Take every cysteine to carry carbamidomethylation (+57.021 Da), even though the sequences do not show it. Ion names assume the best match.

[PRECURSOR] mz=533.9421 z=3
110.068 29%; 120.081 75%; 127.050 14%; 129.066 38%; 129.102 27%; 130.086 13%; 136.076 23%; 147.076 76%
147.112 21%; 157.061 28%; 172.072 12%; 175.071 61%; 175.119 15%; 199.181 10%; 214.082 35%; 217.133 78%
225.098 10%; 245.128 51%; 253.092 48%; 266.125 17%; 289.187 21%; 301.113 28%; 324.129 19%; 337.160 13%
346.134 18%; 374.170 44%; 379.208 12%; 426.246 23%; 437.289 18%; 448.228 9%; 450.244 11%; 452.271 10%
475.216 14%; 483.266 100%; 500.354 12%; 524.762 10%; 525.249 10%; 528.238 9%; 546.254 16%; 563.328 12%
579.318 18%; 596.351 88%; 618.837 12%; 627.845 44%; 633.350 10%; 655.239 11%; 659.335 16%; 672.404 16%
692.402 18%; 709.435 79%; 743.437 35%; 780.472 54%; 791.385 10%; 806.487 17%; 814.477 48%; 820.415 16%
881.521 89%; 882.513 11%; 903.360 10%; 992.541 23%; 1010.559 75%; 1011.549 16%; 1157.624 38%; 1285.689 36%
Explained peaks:
120.08: immonium F
129.10: y1-H2O
130.09: y1-NH3
147.08: a2
147.11: y1
157.06: b2-H2O
172.07: int GN
175.07: b2
214.08: b3-H2O
217.13: int PF-CO
245.13: int PF
266.13: int GHA
289.19: y3
337.16: int GHAA
346.13: b4
374.17: int PFE
379.21: int IGHA
426.25: y4
475.22: int PFET
483.27: y5
546.25: int PFETA
579.32: y11²⁺
596.35: y6
618.84: y12-H2O²⁺
627.85: y12²⁺
659.34: int PFETAL
692.40: y7-NH3
709.44: y7
780.47: y8
881.52: y9
1010.56: y10
1157.62: y11
Call: SSGNPFETALIGHAAK 0.99
Mods: none | Monoisotopic mass: 1598.8053 Da | Explained intensity: 68% | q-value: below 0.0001 | From protein: Uncharacterized protein (SMACR_07065, A0A8S8ZYJ4) | Organism: Sordaria macrospora | Neutral mass: 1598.804 Da | Residues the ladder does not order: G3-N4

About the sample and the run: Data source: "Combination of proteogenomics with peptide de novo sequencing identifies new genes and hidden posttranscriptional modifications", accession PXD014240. Sample source (organism): Sordaria macrospora. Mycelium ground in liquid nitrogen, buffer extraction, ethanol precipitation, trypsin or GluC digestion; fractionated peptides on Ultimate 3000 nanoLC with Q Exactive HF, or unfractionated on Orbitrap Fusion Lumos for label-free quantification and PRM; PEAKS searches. The sample: strain: R19027 (wild type); genotype: wild type; genome: PRJNA391581; material: mycelium; time: 7 days; medium: BMM liquid medium; method: trypsin digestion, pH 8. Enzyme: trypsin.